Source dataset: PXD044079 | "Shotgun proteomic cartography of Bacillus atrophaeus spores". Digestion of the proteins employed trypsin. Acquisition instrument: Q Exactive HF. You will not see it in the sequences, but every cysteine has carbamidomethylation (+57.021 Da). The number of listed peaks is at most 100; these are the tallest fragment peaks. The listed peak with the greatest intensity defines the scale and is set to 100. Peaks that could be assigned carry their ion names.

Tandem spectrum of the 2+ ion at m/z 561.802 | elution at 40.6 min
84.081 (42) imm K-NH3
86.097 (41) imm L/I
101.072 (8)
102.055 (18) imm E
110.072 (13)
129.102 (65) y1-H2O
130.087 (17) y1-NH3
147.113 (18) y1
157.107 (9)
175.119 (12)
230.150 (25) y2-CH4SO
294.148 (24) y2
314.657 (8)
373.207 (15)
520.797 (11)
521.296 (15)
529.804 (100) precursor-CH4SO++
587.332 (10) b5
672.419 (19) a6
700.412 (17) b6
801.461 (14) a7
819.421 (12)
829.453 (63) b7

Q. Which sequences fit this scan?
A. RPYLGIEM[+15.9949]K
Conf.: very high
Close rivals: -

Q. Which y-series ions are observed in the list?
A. y1 and y2.

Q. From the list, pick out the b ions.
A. b5, b6 and b7.

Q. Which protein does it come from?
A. Membrane serine protease Do (BATR1942_18270, A0ABN3ZEK9), residues 292 to 300.

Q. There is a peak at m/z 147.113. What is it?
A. Ion: y1. m/z: 147.113. Corresponds to the last residue (K), charge 1+.